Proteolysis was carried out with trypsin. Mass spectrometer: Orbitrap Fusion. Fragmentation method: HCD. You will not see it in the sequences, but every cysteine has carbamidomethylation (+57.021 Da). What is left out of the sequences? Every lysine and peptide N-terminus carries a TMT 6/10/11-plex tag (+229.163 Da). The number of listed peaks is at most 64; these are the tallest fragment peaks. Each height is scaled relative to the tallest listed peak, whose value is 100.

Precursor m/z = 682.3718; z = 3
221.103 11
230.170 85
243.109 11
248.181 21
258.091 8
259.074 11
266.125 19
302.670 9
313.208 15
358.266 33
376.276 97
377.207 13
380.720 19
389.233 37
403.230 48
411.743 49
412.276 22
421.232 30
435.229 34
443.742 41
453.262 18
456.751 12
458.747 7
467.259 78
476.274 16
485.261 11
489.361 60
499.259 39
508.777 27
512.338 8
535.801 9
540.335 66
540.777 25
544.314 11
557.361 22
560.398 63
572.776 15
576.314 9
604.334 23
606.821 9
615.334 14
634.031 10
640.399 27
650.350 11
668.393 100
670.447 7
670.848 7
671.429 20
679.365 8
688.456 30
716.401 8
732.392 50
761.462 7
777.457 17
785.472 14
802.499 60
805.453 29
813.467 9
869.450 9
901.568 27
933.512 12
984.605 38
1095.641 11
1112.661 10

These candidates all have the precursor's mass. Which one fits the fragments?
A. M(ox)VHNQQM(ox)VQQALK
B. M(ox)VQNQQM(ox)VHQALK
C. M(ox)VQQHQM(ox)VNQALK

C, i.e. M(ox)VQQHQM(ox)VNQALK. Ion matches (b and y): 6 for A, 7 for B and 14 for C.

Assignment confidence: 0.99
Ions assigned: 376.276 [y1] | 489.361 [y2] | 560.398 [y3] | 688.456 [y4] | 802.499 [y5] | 901.568 [y6] | 377.207 [b1] | 476.274 [b2] | 604.334 [b3] | 732.392 [b4] | 869.450 [b5] | 435.229 [b5(2+)] | 499.259 [b6(2+)] | 572.776 [b7(2+)] | 358.266 [y1-H2O] | 670.447 [y4-H2O] | 671.429 [y4-NH3] | 785.472 [y5-NH3] | 984.605 [y7-CH4SO] | 1112.661 [y8-CH4SO] | 412.276 [b2-CH4SO] | 540.335 [b3-CH4SO] | 668.393 [b4-CH4SO] | 805.453 [b5-CH4SO] | 933.512 [b6-CH4SO] | 230.170 [cleaved tag]